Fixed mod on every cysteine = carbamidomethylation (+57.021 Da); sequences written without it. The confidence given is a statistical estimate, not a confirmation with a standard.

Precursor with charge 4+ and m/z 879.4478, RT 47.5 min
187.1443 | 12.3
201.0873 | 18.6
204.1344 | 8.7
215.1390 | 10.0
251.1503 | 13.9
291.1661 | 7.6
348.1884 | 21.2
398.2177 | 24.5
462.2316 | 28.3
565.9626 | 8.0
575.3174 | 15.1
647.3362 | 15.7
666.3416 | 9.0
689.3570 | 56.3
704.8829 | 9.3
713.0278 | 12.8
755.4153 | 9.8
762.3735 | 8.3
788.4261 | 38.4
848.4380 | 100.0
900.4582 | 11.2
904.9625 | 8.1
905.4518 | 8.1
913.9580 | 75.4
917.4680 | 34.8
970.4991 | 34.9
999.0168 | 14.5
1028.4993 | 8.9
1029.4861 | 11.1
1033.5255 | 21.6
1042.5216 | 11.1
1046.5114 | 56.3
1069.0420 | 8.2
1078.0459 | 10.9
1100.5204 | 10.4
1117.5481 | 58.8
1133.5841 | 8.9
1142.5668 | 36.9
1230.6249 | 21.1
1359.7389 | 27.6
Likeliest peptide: TIGTKPVAHIDQFTADMLGSAELAEEVNLNGSGK with an M+1 precursor
P(correct): 0.90
Alternatives: nothing close
PTMs: none | Chemical formula: C151H245N41O53S | Matched intensity: 88% | Cleavages seen: 19 of 33 | From protein: T-complex protein 1 subunit delta (CCT4, P50991) | Location: 339-372 | Species: Homo sapiens
Matched peaks: 187.14 = a2, 201.09 = internal AE, 204.13 = y2, 215.14 = b2, 251.15 = internal HI, 291.17 = y3, 348.19 = y4, 462.23 = y5, 565.96 = b16+++, 575.32 = y6, 647.34 = b18+++, 666.34 = b19+++, 689.36 = y7, 704.88 = b13++, 788.43 = y8, 848.44 = b16++, 905.45 = b17-NH3++, 913.96 = b17++, 917.47 = y9, 970.50 = b18++, 999.02 = b19++, 1028.50 = y10-H2O, 1029.49 = y10-NH3, 1033.53 = b20-H2O++, 1042.52 = b20++, 1046.51 = y10, 1069.04 = b21-H2O++, 1078.05 = b21++, 1100.52 = y11-NH3, 1117.55 = y11, 1142.57 = b22++, 1230.62 = y12

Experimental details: The sample comes from Homo sapiens. Experimental condition: run type: fraction series; material: cell lysate tryptic digest; method: 2D SCX-RP UHPLC-MS/MS, short gradients; fraction: SCX 100 mM salt step. Protein digestion was performed with trypsin. MS/MS fragmentation: HCD.